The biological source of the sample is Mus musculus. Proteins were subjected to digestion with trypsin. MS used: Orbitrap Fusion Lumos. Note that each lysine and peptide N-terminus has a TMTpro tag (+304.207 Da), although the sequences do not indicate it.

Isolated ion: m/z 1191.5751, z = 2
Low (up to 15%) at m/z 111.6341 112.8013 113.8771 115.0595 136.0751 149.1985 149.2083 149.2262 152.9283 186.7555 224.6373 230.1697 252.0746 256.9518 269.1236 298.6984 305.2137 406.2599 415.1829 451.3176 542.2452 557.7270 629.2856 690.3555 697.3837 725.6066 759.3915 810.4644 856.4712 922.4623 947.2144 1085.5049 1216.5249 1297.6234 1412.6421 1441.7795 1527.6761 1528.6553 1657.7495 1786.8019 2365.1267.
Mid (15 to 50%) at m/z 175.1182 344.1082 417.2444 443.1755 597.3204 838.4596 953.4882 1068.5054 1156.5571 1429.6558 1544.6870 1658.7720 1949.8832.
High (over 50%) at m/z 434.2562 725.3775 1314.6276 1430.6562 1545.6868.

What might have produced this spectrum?
EYQLN[+0.9840]DSAAYYLNDLER
Match confidence: 0.99
Also possible: none found

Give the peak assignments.
136.0751 is immonium Y; 175.1182 is y1; 305.2137 is intact tag; 406.2599 is a1; 417.2444 is y3; 434.2562 is b1; 597.3204 is b2; 629.2856 is y5-NH3; 697.3837 is a3; 725.3775 is b3; 759.3915 is y6; 810.4644 is a4; 838.4596 is b4; 922.4623 is y7; 953.4882 is b5; 1068.5054 is b6; 1156.5571 is y9; 1297.6234 is b9; 1314.6276 is y11; 1412.6421 is y12-NH3; 1429.6558 is y12; 1527.6761 is y13-NH3; 1544.6870 is y13; 1657.7495 is y14

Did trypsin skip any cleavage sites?
No missed cleavages.

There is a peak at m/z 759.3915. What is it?
The m/z 759.3915 peak is y6, meaning the last 6 residues (LNDLER), charge 1+.

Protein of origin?
Guanine nucleotide-binding protein G(i) subunit alpha-2 (Gnai2, P08752), residues 146 to 162.

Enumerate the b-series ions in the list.
b1, b2, b3, b4, b5, b6 and b9.